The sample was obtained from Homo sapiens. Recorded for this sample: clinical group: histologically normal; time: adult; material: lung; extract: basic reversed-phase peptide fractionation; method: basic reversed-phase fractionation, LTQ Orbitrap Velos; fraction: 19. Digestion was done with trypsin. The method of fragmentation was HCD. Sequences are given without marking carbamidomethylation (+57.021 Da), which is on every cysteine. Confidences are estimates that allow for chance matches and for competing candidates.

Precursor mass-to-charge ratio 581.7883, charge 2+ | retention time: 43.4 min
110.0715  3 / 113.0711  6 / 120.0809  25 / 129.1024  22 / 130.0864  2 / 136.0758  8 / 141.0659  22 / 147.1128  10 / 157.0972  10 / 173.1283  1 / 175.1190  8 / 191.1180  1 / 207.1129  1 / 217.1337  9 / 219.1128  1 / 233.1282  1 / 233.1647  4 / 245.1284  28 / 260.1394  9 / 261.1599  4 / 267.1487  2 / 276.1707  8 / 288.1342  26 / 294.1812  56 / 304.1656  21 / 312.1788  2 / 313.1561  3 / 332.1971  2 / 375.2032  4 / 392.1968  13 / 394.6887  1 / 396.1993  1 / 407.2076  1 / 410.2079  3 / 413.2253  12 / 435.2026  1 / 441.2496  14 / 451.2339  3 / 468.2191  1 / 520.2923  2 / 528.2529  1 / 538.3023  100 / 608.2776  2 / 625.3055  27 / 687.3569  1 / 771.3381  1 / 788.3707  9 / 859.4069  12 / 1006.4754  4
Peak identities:
y1 +R: 175.1190
y2 +H: 312.1788
y3 +T: 413.2253
y4 +D: 528.2529
y5 +P: 625.3055
y5 2+: 313.1561
y6 +Y: 788.3707
y6 2+: 394.6887
y7 +A: 859.4069
y8 +F: 1006.4754
b1 +(carb)-L: 157.0972
b2 +F: 304.1656
b3 +A: 375.2032
y3-NH3: 396.1993
y5-NH3: 608.2776
y6-NH3: 771.3381
a1: 129.1024
a2: 276.1707
immonium H: 110.0715
immonium F: 120.0809
immonium Y: 136.0758
ID: (carb)-LFAYPDTHR
Reliability: 0.99
Elemental formula: C53H75N15O15
Calculated monoisotopic mass: 1161.5567 Da
Protein: Catalase (CAT, P04040)
Measured neutral mass: 1161.562 Da
Stretches of unproven order: none